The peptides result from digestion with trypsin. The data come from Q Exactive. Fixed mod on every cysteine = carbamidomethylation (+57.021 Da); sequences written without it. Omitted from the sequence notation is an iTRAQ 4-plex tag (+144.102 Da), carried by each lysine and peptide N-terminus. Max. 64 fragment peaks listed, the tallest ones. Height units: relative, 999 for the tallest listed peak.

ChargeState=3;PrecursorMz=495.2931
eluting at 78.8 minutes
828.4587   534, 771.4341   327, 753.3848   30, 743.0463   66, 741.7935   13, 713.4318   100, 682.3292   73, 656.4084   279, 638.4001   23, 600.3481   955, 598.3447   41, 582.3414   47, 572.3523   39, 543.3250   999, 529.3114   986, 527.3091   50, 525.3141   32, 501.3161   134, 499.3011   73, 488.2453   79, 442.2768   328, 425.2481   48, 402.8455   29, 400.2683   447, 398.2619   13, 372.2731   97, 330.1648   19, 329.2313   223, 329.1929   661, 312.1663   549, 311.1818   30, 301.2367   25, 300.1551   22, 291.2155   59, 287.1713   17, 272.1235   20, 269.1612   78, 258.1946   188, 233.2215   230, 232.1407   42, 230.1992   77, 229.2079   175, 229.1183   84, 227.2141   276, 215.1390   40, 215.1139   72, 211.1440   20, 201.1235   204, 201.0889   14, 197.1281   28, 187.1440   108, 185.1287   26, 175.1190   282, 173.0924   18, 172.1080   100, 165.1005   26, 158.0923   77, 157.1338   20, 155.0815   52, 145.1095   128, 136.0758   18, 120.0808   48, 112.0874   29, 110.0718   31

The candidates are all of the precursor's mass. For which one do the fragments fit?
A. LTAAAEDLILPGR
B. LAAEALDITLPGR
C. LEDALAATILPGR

LAAEALDITLPGR (B).

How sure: 0.99
Annotated peaks:
y1	175.1190
y2	232.1407
y3	329.1929
y3^2+	165.1005
y4	442.2768
y5	543.3250
y6	656.4084
y7	771.4341
b1	258.1946
b2	329.2313
b3	400.2683
b4	529.3114
b5	600.3481
b6	713.4318
b7	828.4587
y1-17	158.0923
y2-17	215.1139
y3-18	311.1818
y3-17	312.1663
y4-17	425.2481
y5-18	525.3141
y6-18	638.4001
b5-18	582.3414
a1	230.1992
a2	301.2367
a3	372.2731
a4	501.3161
a5	572.3523
internal PG	155.0815
internal AL-28	157.1338
internal AE-28	173.0924
internal AL	185.1287
internal IT-28	187.1440
internal IT-18	197.1281
internal AE	201.0889
internal LD-28	201.1235
internal LP	211.1440
internal IT	215.1390
internal LD	229.1183
internal AAE	272.1235
internal ALD	300.1551
internal DIT	330.1648
immonium R-17	112.0874
cleaved tag	145.1095